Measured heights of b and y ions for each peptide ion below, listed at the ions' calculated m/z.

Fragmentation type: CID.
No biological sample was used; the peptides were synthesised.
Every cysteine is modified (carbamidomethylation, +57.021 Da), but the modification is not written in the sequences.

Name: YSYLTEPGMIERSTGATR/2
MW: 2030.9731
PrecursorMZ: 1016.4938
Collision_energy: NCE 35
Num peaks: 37
347.204 6 y3
404.225 25 y4
414.166 22 b3
505.273 21 y5
527.250 13 b4
561.290 8 y10++
589.801 9 y11++
592.305 107 y6
628.298 9 b5
638.327 999 y12++
702.849 7 y13++
748.406 103 y7
753.372 34 y14++
757.340 27 b6
764.361 7 b13++
809.914 53 y15++
843.396 14 b15++
854.393 8 b7
877.449 13 y8
891.446 71 y16++
911.415 9 b8
929.438 9 b17++
934.962 12 y17++
990.533 24 y9
1042.455 6 b9
1121.573 11 y10
1178.595 7 y11
1275.647 85 y12
1284.582 16 b11
1404.690 7 y13
1440.683 26 b12
1505.738 8 y14
1527.715 8 b13
1628.762 9 b14
1685.784 2 b15
1756.821 6 b16
1857.869 25 b17

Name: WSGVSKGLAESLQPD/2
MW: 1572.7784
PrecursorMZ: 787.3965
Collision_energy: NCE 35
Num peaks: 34
231.098 168 y2
274.119 8 b2
331.140 16 b3
351.682 4 b7++
359.156 38 y3
408.224 14 b8++
430.208 42 b4
472.240 25 y4
508.264 18 b10++
517.241 20 b5
529.280 57 y10++
559.272 78 y5
608.322 47 b12++
622.330 37 y12++
645.336 73 b6
650.841 40 y13++
672.351 404 b13++
688.315 76 y6
694.357 92 y14++
702.357 58 b7
759.352 509 y7
815.441 104 b8
872.436 9 y8
886.478 90 b9
929.457 35 y9
1015.521 178 b10
1057.552 40 y10
1102.553 47 b11
1144.584 66 y11
1215.637 154 b12
1243.653 10 y12
1300.674 16 y13
1343.695 999 b13
1387.706 12 y14

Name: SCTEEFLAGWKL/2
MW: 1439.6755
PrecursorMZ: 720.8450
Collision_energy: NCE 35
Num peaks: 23
248.070 79 b2
260.197 325 y2
344.213 2 y6++
349.118 30 b3
446.276 69 y3
478.160 45 b4
482.269 3 y8++
503.298 364 y4
574.335 339 y5
597.314 16 y10++
607.203 125 b5
677.329 23 y11++
687.419 137 y6
754.271 141 b6
834.487 193 y7
867.355 248 b7
938.392 335 b8
963.530 151 y8
995.414 107 b9
1092.572 132 y9
1181.493 999 b10
1193.620 350 y10
1309.588 11 b11

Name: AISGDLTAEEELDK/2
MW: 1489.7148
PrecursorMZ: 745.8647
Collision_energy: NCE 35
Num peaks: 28
262.140 61 y2
272.160 41 b3
329.182 13 b4
375.224 84 y3
417.198 3 y7++
444.209 174 b5
504.266 150 y4
524.264 10 y9++
557.293 226 b6
581.777 16 y10++
610.288 14 y11++
633.309 235 y5
653.804 824 y12++
658.341 199 b7
710.346 72 y13++
729.378 127 b8
762.352 403 y6
833.389 749 y7
858.420 105 b9
934.436 999 y8
987.463 90 b10
1047.520 357 y9
1116.505 92 b11
1162.547 117 y10
1219.569 238 y11
1229.590 113 b12
1306.601 804 y12
1344.617 80 b13

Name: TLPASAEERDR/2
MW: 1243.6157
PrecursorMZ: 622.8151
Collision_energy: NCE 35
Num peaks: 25
175.119 17 y1
215.139 14 b2
290.146 16 y2
312.192 5 b3
352.670 2 y5++
383.229 7 b4
388.188 14 y6++
431.704 37 y7++
446.247 27 y3
467.223 13 y8++
470.261 6 b5
478.246 1 b9++
515.749 999 y9++
541.298 15 b6
572.291 46 y10++
575.290 71 y4
670.341 16 b7
704.332 10 y5
775.369 19 y6
799.383 10 b8
862.401 22 y7
933.438 16 y8
955.484 21 b9
1030.491 52 y9
1070.511 309 b10

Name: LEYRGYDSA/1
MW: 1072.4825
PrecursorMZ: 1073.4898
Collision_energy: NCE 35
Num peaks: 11
406.197 7 b3
455.177 2 y4
512.199 5 y5
562.298 51 b4
619.320 2 b5
668.300 4 y6
782.383 15 b6
831.363 534 y7
897.410 999 b7
960.406 2 y8
984.442 54 b8

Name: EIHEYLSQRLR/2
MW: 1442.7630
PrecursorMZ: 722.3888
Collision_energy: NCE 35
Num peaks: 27
243.134 26 b2
288.203 273 y2
330.201 171 y5++
336.653 20 b5++
380.193 523 b3
386.743 77 y6++
393.195 79 b6++
444.304 148 y3
468.275 313 y7++
509.235 697 b4
532.796 173 y8++
572.363 179 y4
578.791 131 b9++
601.325 698 y9++
635.333 260 b10++
659.395 422 y5
672.299 468 b5
772.479 232 y6
785.383 278 b6
872.415 103 b7
935.542 999 y7
1000.473 47 b8
1064.585 229 y8
1156.575 286 b9
1201.644 38 y9
1269.659 473 b10
1314.728 12 y10

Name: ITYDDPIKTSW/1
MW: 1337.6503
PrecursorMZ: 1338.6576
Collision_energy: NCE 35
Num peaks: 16
378.202 8 b3
393.177 5 y3
493.229 14 b4
521.272 306 y4
608.256 129 b5
634.356 38 y5
705.309 79 b6
731.409 999 y6
818.393 454 b7
846.436 266 y7
946.488 232 b8
961.463 41 y8
1047.536 587 b9
1124.526 120 y9
1134.568 425 b10
1225.573 18 y10

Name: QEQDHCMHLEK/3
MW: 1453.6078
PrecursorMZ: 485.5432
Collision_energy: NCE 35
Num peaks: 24
147.113 104 y1
195.123 33 y3++
258.108 110 b2
263.653 30 y4++
276.155 76 y2
319.630 35 b5++
329.173 20 y5++
386.167 27 b3
389.239 217 y3
409.188 426 y6++
477.718 834 y7++
501.194 150 b4
526.298 302 y4
533.695 50 b8++
535.231 446 y8++
590.237 426 b9++
599.261 504 y9++
638.253 84 b5
654.758 999 b10++
657.339 162 y5
663.782 182 y10++
798.284 24 b6
817.370 216 y6
954.428 3 y7

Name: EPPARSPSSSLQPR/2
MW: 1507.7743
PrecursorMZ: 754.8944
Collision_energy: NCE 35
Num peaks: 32
227.103 1 b2
272.172 4 y2
324.155 1 b3
368.193 1 b7++
395.193 1 b4
400.230 2 y3
411.709 1 b8++
436.235 2 y8++
455.225 2 b9++
513.314 1 y4
555.283 1 b11++
593.320 1 y11++
600.346 3 y5
619.312 2 b12++
638.326 3 b6
641.847 16 y12++
667.839 3 b13++
687.378 4 y6
690.373 999 y13++
735.378 2 b7
774.410 1 y7
822.410 1 b8
871.463 10 y8
909.442 1 b9
958.495 17 y9
996.474 1 b10
1109.559 4 b11
1114.596 1 y10
1185.633 2 y11
1237.617 7 b12
1282.686 1 y12
1379.739 1 y13

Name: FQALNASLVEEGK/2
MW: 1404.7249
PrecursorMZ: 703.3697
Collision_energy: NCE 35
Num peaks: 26
204.134 14 y2
276.134 351 b2
333.177 64 y3
347.171 285 b3
381.206 6 y7++
460.255 113 b4
462.219 228 y4
530.288 28 y10++
561.288 175 y5
565.806 16 y11++
574.298 85 b5
629.836 108 y12++
645.336 153 b6
674.372 768 y6
732.367 37 b7
761.404 459 y7
832.441 365 y8
845.452 64 b8
944.520 112 b9
946.484 626 y9
1059.568 361 y10
1073.563 36 b10
1130.605 999 y11
1202.605 52 b11
1258.664 85 y12
1259.627 43 b12

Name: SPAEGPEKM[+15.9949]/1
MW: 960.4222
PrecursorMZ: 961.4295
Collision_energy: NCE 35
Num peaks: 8
294.148 72 y2
423.191 69 y3
442.193 7 b5
520.244 43 y4
539.246 157 b6
668.289 999 b7
777.345 8 y7
796.384 213 b8

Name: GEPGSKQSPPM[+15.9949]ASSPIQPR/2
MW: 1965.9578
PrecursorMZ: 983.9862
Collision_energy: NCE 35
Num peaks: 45
341.146 1 b4
400.230 14 y3
428.178 9 b5
483.238 1 b10++
501.755 1 y9++
513.314 2 y4
550.282 4 y10++
556.273 7 b6
592.274 1 b12++
598.808 13 y11++
610.367 77 y5
642.324 3 y12++
679.306 3 b14++
684.331 54 b7
697.399 44 y6
706.354 3 y13++
727.833 2 b15++
770.401 21 y14++
771.363 141 b8
784.375 42 b16++
784.431 42 y7
813.917 24 y15++
848.404 2 b17++
855.468 28 y8
868.416 12 b9
890.954 999 y17++
896.930 1 b18++
955.475 6 y18++
1002.504 5 y9
1099.556 24 y10
1112.504 7 b11
1183.541 14 b12
1196.609 280 y11
1270.573 13 b13
1283.641 125 y12
1357.605 25 b14
1411.700 64 y13
1454.658 1 b15
1539.795 6 y14
1567.742 13 b16
1626.827 1 y15
1683.848 2 y16
1695.801 29 b17
1780.901 1 y17
1792.853 2 b18

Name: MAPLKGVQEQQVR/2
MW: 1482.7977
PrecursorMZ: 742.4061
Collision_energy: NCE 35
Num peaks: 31
274.187 7 y2
300.138 31 b3
349.207 1 b7++
394.206 1 y6++
402.246 15 y3
413.222 28 b4
413.236 28 b8++
443.741 1 y7++
472.251 1 y8++
530.305 50 y4
536.299 127 y9++
541.317 16 b5
592.841 15 y10++
598.338 33 b6
641.367 999 y11++
655.350 2 b12++
659.347 54 y5
676.886 61 y12++
697.407 47 b7
787.406 121 y6
825.465 19 b8
886.474 61 y7
943.496 619 y8
954.508 21 b9
1071.591 100 y9
1082.566 8 b10
1184.675 19 y10
1210.625 6 b11
1281.727 26 y11
1309.693 22 b12
1352.765 1 y12